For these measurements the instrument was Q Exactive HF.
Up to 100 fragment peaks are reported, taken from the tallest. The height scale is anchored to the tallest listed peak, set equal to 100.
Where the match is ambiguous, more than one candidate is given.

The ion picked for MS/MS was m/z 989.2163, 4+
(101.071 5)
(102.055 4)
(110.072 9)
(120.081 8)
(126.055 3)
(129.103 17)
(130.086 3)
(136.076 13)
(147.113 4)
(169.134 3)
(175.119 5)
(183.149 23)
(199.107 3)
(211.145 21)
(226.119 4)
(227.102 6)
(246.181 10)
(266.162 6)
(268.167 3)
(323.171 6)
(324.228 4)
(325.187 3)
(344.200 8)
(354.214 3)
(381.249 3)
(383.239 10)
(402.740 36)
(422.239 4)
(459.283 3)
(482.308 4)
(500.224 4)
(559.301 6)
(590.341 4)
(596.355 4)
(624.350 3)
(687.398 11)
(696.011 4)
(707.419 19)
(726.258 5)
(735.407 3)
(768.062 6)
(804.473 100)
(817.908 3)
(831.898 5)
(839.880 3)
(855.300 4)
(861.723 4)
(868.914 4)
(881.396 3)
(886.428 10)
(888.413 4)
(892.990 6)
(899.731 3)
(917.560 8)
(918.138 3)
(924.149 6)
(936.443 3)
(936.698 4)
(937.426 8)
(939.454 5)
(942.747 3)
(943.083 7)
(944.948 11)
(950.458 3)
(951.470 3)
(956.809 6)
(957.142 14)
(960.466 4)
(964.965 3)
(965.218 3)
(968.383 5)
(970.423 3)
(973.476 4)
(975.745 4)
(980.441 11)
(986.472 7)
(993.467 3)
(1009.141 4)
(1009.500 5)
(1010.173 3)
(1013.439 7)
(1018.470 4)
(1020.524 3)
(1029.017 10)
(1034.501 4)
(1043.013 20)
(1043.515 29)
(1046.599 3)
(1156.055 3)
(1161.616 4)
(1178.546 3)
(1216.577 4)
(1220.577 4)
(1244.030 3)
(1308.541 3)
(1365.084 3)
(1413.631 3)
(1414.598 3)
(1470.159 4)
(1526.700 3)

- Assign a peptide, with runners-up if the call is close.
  {"LPLGGWAEDGQSASRHPEPVPEEGS[+79.9663]EDELPPQVHKV": "99%"}

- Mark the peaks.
  246.181,y2
383.239,y3
482.308,y4
707.419,y6
354.214,y6^2
804.473,y7
402.740,y7^2
917.560,y8
459.283,y8^2
1046.599,y9
1161.616,y10
211.145,b2
324.228,b3
381.249,b4
624.350,b6
939.454,b9
831.898,b16^2
944.948,b18^2
993.467,b19^2
1043.013,b20^2
1156.055,b22^2
1220.577,b23^2
886.428,y16-H3PO4^2
936.443,b18-NH3^2
1034.501,b20-NH3^2
1470.159,b28-H3PO4^2
1526.700,b29-H3PO4^2
183.149,a2
596.355,a6
199.107,int PE-CO
226.119,int PQ
227.102,int PE
266.162,int HK
268.167,int PLG
323.171,int PPQ
325.187,int PQV
422.239,int PPQV
559.301,int PPQVH
590.341,int PQVHK
687.398,int PPQVHK
101.071,Imm-Q
102.055,Imm-E
110.072,Imm-H
1043.515,b20^2 iso1

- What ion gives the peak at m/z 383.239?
  For m/z 383.239, the assignment is y3: the last 3 residues (HKV), charge 1+.

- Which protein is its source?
  Autophagy-related protein 9A (ATG9A, Q7Z3C6), residues 804 to 839.